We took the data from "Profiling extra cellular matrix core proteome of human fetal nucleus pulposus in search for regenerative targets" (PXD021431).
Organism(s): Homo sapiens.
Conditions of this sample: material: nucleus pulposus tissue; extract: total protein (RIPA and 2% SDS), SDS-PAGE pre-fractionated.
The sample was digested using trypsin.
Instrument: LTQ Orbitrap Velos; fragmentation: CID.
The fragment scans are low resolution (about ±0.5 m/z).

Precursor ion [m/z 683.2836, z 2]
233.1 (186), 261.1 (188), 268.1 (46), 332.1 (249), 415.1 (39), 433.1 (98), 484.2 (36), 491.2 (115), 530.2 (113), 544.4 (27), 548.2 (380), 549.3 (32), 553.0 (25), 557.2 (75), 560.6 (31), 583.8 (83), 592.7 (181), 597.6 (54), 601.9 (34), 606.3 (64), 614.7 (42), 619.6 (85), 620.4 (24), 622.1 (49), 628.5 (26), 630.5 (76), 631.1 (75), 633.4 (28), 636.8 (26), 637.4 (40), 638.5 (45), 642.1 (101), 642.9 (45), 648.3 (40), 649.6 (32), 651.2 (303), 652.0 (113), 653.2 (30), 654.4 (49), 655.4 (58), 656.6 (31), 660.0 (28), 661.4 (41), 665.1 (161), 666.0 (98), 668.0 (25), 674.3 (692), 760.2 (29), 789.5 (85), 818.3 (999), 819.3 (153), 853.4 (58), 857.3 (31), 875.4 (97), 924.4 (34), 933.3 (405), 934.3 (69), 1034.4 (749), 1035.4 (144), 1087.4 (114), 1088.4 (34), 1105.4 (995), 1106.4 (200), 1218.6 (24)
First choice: M[+15.9949]IATDPDDTHAY 0.99
Formula: C57H84N14O23S
Calculated mass: 1364.5554 Da
Precursor error: -2.0 ppm
Explained intensity: 75%
Bond coverage: 8 of 11
Protein match: Collagen alpha-1(XII) chain (COL12A1, Q99715)
Protein positions: 1345-1356
Peak labels: 233.1 [a(2)]; 261.1 [b(2)]; 332.1 [b(3)]; 415.1 [b(4)-H2O]; 433.1 [b(4)]; 491.2 [y(4)]; 530.2 [b(5)-H2O]; 548.2 [b(5)]; 549.3 [b(5) iso1]; 583.8 [b(11)-H2O++]; 592.7 [b(11)++]; 606.3 [y(5)]; 674.3 [prec-H2O++]; 760.2 [b(7)]; 818.3 [y(7)]; 819.3 [y(7) iso1]; 857.3 [b(8)-H2O]; 875.4 [b(8)]; 933.3 [y(8)]; 934.3 [y(8) iso1]; 1034.4 [y(9)]; 1035.4 [y(9) iso1]; 1087.4 [y(10)-H2O]; 1088.4 [y(10)-H2O iso1]; 1105.4 [y(10)]; 1106.4 [y(10) iso1]; 1218.6 [y(11)]